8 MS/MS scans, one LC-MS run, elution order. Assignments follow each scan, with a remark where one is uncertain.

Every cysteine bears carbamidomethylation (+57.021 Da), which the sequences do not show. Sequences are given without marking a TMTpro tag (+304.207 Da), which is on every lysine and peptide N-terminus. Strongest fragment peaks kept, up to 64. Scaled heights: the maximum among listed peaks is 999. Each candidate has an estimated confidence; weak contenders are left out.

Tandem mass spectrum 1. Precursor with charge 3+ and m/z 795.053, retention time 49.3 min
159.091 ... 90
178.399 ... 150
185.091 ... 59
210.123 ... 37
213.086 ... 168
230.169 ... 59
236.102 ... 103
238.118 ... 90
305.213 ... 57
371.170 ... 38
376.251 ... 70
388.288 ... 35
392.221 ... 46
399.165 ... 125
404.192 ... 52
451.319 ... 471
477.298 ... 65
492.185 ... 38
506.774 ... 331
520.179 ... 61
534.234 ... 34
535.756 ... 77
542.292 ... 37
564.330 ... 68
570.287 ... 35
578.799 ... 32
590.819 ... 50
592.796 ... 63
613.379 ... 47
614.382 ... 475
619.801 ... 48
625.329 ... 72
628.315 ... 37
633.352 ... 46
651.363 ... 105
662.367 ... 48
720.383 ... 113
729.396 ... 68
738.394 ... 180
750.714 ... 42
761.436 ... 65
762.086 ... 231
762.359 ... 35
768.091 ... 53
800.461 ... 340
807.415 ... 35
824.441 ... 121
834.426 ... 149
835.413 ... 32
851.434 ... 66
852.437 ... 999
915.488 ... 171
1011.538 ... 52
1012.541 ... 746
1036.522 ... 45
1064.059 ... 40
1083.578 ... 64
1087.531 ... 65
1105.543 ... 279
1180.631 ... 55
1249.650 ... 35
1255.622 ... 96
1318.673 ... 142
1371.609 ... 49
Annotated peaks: [(159.091, "immonium W"), (185.091, "int. PS"), (213.086, "int. PD"), (305.213, "intact tag"), (376.251, "b(1)+"), (392.221, "y(3)-NH3++"), (399.165, "int. PDW"), (451.319, "y(1)+"), (477.298, "b(2)+"), (506.774, "y(5)++"), (520.179, "int. PSS[Phospho]PA"), (542.292, "y(6)++"), (564.330, "b(3)+"), (590.819, "y(7)++"), (614.382, "y(2)+"), (625.329, "y(8)-H3PO4++"), (633.352, "b(4)-H2O+"), (651.363, "b(4)+"), (720.383, "b(5)-H2O+"), (738.394, "b(5)+"), (800.461, "y(3)+"), (824.441, "a(6)+"), (834.426, "b(6)-H2O+"), (835.413, "b(6)-NH3+"), (852.437, "b(6)+"), (915.488, "y(4)+"), (1012.541, "y(5)+"), (1036.522, "b(8)+"), (1083.578, "y(6)+"), (1105.543, "b(9)-H3PO4+"), (1180.631, "y(7)+"), (1249.650, "y(8)-H3PO4+"), (1371.609, "b(11)+")]
Shortlist:
#1 ATSSSNPSS[Phospho]PAPDWYK (0.99)
Bond coverage: 14 of 15; Observed mass: 2382.137 Da; Residues whose order the peaks leave open: P7-S8

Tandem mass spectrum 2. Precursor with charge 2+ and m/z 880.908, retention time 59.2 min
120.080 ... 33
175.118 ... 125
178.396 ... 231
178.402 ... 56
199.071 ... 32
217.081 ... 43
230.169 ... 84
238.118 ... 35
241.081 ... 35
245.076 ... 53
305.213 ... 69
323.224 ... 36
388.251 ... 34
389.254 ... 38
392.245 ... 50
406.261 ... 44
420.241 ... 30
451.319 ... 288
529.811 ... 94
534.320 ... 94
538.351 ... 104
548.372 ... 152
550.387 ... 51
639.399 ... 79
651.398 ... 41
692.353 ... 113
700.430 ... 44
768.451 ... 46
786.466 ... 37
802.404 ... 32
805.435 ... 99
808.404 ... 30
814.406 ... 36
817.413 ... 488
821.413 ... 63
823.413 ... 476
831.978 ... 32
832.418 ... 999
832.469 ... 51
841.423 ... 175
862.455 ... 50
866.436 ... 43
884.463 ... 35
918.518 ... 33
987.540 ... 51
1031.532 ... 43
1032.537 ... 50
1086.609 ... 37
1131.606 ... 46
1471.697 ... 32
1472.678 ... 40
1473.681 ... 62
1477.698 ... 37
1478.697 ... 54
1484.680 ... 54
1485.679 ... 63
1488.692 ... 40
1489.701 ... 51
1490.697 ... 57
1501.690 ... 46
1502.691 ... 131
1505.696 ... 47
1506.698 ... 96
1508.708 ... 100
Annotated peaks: [(120.080, "immonium F"), (175.118, "y(1)+"), (305.213, "intact tag"), (392.245, "b(1)+"), (884.463, "b(5)+"), (1031.532, "b(6)+"), (1032.537, "b(6)+ isotope")]
Shortlist:
#1 SLYESFVS[Phospho]SSDR (0.30)
#2 SLYESFVSSS[Phospho]DR (0.30)
#3 SLYESFVSS[Phospho]SDR (0.25)
The peaks do not settle the modification site.
Observed mass: 1759.801 Da

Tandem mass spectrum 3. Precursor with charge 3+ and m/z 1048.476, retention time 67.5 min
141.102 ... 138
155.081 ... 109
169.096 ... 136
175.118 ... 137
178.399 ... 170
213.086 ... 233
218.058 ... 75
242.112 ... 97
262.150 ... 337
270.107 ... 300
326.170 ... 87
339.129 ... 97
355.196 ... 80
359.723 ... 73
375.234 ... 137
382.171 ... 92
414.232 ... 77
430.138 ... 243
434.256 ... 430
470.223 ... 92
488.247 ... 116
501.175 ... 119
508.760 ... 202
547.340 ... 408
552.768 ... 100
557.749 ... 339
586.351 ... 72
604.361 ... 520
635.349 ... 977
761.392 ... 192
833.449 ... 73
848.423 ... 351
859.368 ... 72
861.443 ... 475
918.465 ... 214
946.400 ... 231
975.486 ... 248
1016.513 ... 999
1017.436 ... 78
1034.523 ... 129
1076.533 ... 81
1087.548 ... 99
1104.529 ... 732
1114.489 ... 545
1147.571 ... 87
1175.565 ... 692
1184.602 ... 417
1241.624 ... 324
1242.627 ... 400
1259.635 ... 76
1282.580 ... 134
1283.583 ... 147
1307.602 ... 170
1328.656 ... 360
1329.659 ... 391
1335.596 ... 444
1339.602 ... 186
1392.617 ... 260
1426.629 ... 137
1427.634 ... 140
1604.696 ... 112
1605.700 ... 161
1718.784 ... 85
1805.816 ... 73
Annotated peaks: [(141.102, "int. PA-CO"), (155.081, "int. GP"), (169.096, "int. PA"), (175.118, "y(1)+"), (213.086, "int. PD"), (218.058, "int. CG"), (242.112, "int. SGP"), (262.150, "y(2)+"), (270.107, "int. GPD"), (326.170, "int. PDL"), (355.196, "int. LSGP"), (375.234, "y(3)+"), (430.138, "int. CGPD"), (434.256, "b(1)+"), (470.223, "int. PDLSG"), (501.175, "int. PCGGE"), (508.760, "y(10)-H3PO4++"), (547.340, "b(2)+"), (557.749, "y(10)++"), (586.351, "b(3)-H2O+"), (604.361, "b(3)+"), (635.349, "y(5)+"), (761.392, "y(7)-H3PO4+"), (833.449, "a(5)+"), (848.423, "y(8)-H3PO4+"), (859.368, "y(7)+"), (861.443, "b(5)+"), (918.465, "b(6)+"), (946.400, "y(8)+"), (975.486, "b(7)+"), (1016.513, "y(10)-H3PO4+"), (1017.436, "y(9)+"), (1076.533, "a(8)+"), (1087.548, "y(11)-H3PO4+"), (1104.529, "b(8)+"), (1114.489, "y(10)+"), (1147.571, "a(9)+"), (1175.565, "b(9)+"), (1184.602, "y(12)-H3PO4+"), (1241.624, "y(13)-H3PO4+"), (1242.627, "y(13)-H3PO4+ isotope"), (1282.580, "y(12)+"), (1283.583, "y(12)+ isotope"), (1307.602, "a(10)+"), (1328.656, "y(14)-H3PO4+"), (1329.659, "y(14)-H3PO4+ isotope"), (1335.596, "b(10)+"), (1339.602, "y(13)+"), (1392.617, "b(11)+"), (1426.629, "y(14)+"), (1427.634, "y(14)+ isotope"), (1604.696, "b(13)+"), (1605.700, "b(13)+ isotope")]
Shortlist:
#1 ELGPCGGEACGPDLSGPAPASGS[Phospho]PYLSR (0.99)
Bond coverage: 22 of 27; Observed mass: 3142.406 Da; Residues whose order the peaks leave open: P4-C5, P12-D13, P17-A18, G22-S23, P24-Y25

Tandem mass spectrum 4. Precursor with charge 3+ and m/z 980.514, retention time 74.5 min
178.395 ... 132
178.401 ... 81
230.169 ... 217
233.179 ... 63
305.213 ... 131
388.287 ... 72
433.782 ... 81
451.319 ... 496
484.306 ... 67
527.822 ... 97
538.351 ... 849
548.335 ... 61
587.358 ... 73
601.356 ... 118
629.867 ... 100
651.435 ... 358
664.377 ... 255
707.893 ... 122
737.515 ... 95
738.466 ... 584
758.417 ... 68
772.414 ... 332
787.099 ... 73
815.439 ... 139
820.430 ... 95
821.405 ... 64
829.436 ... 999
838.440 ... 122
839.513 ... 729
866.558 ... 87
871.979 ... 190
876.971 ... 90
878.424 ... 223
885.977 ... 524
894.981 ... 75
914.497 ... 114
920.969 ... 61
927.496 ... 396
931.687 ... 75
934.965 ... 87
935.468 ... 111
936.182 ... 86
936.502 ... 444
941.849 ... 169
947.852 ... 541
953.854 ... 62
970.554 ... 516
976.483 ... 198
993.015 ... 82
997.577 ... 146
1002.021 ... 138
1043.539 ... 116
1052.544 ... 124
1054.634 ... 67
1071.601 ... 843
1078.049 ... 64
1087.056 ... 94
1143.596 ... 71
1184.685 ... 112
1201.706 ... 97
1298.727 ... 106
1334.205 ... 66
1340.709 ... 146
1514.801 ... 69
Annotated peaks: [(305.213, "intact tag"), (433.782, "b(2)++"), (451.319, "y(1)+"), (484.306, "b(3)++"), (527.822, "b(4)++"), (538.351, "y(2)+"), (601.356, "b(5)++"), (629.867, "b(6)++"), (651.435, "y(3)+"), (664.377, "b(7)-H3PO4++"), (707.893, "b(8)-H3PO4++"), (737.515, "b(1)+"), (738.466, "y(4)+"), (772.414, "b(9)-H3PO4++"), (821.405, "b(9)++"), (829.436, "b(10)-H3PO4++"), (839.513, "y(5)+"), (866.558, "b(2)+"), (878.424, "b(10)++"), (885.977, "b(11)-H3PO4++"), (934.965, "b(11)++"), (935.468, "b(11)++ isotope"), (936.502, "b(12)-H3PO4++"), (947.852, "prec-H3PO4+++"), (970.554, "y(6)+"), (976.483, "b(12)-H2O++"), (1002.021, "b(13)-H3PO4++"), (1052.544, "b(14)-H3PO4++"), (1054.634, "b(4)+"), (1071.601, "y(7)+"), (1184.685, "y(8)+"), (1201.706, "b(5)+"), (1298.727, "y(9)+"), (1514.801, "y(11)+")]
Shortlist:
#1 KETSFGS[Phospho]SENITMTSLSK (0.98)
Bond coverage: 16 of 17; Observed mass: 2938.520 Da; Residues whose order the peaks leave open: S8-E9

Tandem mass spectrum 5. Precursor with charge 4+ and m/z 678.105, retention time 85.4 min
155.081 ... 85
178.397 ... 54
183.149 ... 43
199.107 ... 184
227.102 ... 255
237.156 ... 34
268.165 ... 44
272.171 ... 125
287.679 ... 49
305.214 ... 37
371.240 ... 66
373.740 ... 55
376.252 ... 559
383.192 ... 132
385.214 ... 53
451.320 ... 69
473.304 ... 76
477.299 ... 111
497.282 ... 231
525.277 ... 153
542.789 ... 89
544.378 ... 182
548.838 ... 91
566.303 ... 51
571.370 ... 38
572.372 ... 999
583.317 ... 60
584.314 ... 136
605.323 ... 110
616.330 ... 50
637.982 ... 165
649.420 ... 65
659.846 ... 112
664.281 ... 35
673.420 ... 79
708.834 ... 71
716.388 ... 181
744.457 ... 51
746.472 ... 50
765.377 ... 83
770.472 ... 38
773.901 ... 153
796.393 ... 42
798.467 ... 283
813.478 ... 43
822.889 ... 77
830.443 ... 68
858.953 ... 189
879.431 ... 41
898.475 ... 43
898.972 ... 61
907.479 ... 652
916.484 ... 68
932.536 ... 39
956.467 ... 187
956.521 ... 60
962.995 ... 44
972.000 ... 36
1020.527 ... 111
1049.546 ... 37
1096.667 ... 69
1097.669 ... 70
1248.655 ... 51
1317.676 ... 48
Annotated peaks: [(155.081, "int. PG"), (199.107, "int. PE-CO"), (227.102, "int. PE"), (268.165, "int. PGL"), (272.171, "y(2)+"), (305.214, "intact tag"), (376.252, "b(1)+"), (383.192, "int. PGLD"), (473.304, "b(2)+"), (497.282, "y(4)+"), (525.277, "y(9)++"), (544.378, "a(3)+"), (566.303, "y(5)-H2O+"), (572.372, "b(3)+"), (584.314, "y(5)+"), (616.330, "y(11)-H3PO4++"), (637.982, "y(17)+++"), (659.846, "y(12)-H3PO4++"), (708.834, "y(12)++"), (716.388, "y(13)-H3PO4++"), (765.377, "y(13)++"), (770.472, "a(5)+"), (773.901, "y(14)-H3PO4++"), (796.393, "y(7)+"), (798.467, "b(5)+"), (822.889, "y(14)++"), (830.443, "y(15)-H3PO4++"), (858.953, "y(16)-H3PO4++"), (879.431, "y(15)++"), (907.479, "y(17)-H3PO4++"), (956.467, "y(17)++"), (972.000, "y(18)-H3PO4++"), (1020.527, "y(19)-H3PO4++"), (1049.546, "y(9)+")]
Shortlist:
#1 APVPEPGLDLSLS[Phospho]PRPDSPQPR (0.98)
Bond coverage: 13 of 21; Observed mass: 2708.391 Da; Residues whose order the peaks leave open: P4-E5, P6-G7, S11-S13, P14-R15, P16-D17, P19-Q20, P21-R22

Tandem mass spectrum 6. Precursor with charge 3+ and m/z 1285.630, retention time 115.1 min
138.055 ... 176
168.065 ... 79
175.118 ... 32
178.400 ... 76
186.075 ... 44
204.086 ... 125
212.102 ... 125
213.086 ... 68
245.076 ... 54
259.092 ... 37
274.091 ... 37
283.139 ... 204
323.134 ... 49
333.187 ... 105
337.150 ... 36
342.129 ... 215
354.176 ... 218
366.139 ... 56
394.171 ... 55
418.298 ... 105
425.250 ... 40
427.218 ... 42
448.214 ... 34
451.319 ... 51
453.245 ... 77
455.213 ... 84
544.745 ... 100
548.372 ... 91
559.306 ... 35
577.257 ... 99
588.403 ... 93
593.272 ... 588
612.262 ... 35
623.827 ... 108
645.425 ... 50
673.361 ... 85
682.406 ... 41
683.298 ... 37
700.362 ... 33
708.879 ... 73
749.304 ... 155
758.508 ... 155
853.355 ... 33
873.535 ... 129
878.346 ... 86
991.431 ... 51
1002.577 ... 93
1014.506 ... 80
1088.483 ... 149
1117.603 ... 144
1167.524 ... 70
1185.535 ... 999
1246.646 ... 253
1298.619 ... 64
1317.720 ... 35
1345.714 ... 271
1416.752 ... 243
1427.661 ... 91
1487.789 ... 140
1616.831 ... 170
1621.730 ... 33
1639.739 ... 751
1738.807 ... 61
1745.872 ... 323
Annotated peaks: [(175.118, "y(1)+"), (418.298, "b(1)+"), (544.745, "y(10)++"), (588.403, "b(3)+"), (593.272, "y(11)++"), (1088.483, "y(10)+"), (1167.524, "y(11)-H2O+"), (1185.535, "y(11)+")]
Shortlist:
#1 LGLHPAGATAHACRGMTS[Phospho]IRARPGLTS[Phospho]AM[Oxidation]LGSR (0.10)
#2 LGLHPAGATAHACRGMTS[Phospho]IRARPGLTSAM[Oxidation]LGS[Phospho]R (0.10)
#3 LGLHPAGAT[Phospho]AHACRGMTSIRARPGLTS[Phospho]AM[Oxidation]LGSR (0.10)
#4 LGLHPAGAT[Phospho]AHACRGMTSIRARPGLTSAM[Oxidation]LGS[Phospho]R (0.05)
The peaks do not settle the modification site.
Observed mass: 3853.868 Da

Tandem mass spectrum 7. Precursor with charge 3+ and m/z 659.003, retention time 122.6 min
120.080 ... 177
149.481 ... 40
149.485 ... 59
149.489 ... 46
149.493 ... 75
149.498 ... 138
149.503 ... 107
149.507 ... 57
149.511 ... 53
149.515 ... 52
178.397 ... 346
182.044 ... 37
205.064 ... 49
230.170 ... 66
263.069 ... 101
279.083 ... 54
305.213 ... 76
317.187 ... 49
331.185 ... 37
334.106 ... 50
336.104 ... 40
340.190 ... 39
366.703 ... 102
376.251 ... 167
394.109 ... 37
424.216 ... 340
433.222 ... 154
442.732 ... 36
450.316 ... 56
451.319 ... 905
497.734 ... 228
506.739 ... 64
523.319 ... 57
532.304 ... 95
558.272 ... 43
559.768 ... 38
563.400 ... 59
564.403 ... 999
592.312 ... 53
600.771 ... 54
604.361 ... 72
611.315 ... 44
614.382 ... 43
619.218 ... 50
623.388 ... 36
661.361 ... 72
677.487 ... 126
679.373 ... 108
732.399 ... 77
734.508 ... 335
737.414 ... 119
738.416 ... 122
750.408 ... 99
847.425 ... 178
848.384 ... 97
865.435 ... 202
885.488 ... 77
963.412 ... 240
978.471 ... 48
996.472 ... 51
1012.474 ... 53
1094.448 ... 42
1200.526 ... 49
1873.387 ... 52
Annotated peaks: [(120.080, "immonium F"), (205.064, "int. M[Oxidation]G"), (279.083, "int. MM[Oxidation]"), (305.213, "intact tag"), (336.104, "int. MM[Oxidation]G"), (376.251, "b(1)+"), (394.109, "int. DMM[Oxidation]"), (451.319, "y(1)+"), (532.304, "b(3)-H3PO4+"), (564.403, "y(2)+"), (677.487, "y(3)+"), (679.373, "b(4)-H3PO4+"), (734.508, "y(4)+"), (750.408, "b(5)-H3PO4+"), (848.384, "b(5)+"), (865.435, "b(6)-H3PO4+"), (963.412, "b(6)+"), (996.472, "b(7)-H3PO4+"), (1094.448, "b(7)+"), (1200.526, "b(9)-H3PO4+")]
Shortlist:
#1 ASS[Phospho]FADMM[Oxidation]GILK (0.40)
#2 AS[Phospho]SFADM[Oxidation]MGILK (0.40)
#3 AS[Phospho]SFADMM[Oxidation]GILK (0.20)
The peaks do not settle the modification site.
Observed mass: 1973.987 Da

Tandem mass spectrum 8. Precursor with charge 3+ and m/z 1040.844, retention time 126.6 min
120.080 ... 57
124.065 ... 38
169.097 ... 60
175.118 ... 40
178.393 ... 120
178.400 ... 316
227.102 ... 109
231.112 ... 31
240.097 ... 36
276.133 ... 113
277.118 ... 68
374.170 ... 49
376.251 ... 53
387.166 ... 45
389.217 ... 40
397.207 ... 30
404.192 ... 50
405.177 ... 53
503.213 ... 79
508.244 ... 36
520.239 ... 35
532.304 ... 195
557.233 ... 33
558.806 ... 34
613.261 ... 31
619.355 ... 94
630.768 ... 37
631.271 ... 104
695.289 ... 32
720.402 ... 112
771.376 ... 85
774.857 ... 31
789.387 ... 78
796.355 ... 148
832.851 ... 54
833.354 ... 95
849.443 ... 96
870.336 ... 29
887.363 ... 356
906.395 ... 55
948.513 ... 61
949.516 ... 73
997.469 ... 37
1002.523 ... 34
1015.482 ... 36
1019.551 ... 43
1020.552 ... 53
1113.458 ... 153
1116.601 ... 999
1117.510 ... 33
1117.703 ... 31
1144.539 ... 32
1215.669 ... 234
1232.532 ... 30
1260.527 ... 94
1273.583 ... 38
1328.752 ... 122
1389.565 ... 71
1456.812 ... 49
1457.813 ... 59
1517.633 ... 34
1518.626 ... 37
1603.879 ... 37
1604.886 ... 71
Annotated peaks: [(120.080, "immonium F"), (169.097, "int. PA"), (175.118, "y(1)+"), (227.102, "int. PE"), (276.133, "int. QF"), (277.118, "int. EF"), (374.170, "int. PEF"), (376.251, "b(1)+"), (387.166, "int. FEQ-H2O"), (389.217, "int. FQI"), (397.207, "int. PAVE"), (404.192, "int. QFQ"), (405.177, "int. FEQ"), (503.213, "int. PEFE"), (532.304, "b(3)-H3PO4+"), (558.806, "y(10)++"), (619.355, "y(5)+"), (631.271, "int. PEFEQ"), (720.402, "y(6)+"), (789.387, "b(5)-H3PO4+"), (849.443, "y(7)+"), (887.363, "b(5)+"), (948.513, "y(8)+"), (949.516, "y(8)+ isotope"), (1002.523, "y(9)-NH3+"), (1015.482, "b(7)-H3PO4+"), (1019.551, "y(9)+"), (1020.552, "y(9)+ isotope"), (1113.458, "b(7)+"), (1116.601, "y(10)+"), (1215.669, "y(11)+"), (1232.532, "a(8)+"), (1260.527, "b(8)+"), (1328.752, "y(12)+"), (1389.565, "b(9)+"), (1456.812, "y(13)+"), (1457.813, "y(13)+ isotope"), (1517.633, "b(10)+"), (1518.626, "b(10)+ isotope"), (1603.879, "y(14)+"), (1604.886, "y(14)+ isotope")]
Shortlist:
#1 ASS[Phospho]PCPEFEQFQIVPAVETPYLAR (0.85)
#2 AS[Phospho]SPCPEFEQFQIVPAVETPYLAR (0.15)
The peaks do not settle the modification site.
Bond coverage: 16 of 23; Observed mass: 3119.510 Da; Residues whose order the peaks leave open: S2-C5, P6-E7, P20-A23

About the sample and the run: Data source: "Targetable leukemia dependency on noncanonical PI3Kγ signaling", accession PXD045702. Taxonomy: Homo sapiens. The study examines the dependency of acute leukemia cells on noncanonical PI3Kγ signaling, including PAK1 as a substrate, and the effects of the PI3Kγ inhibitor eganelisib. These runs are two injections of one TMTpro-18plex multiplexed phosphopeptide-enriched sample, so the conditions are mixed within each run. Protein digestion was performed with trypsin. Instrument: Orbitrap Fusion Lumos; fragmentation: HCD.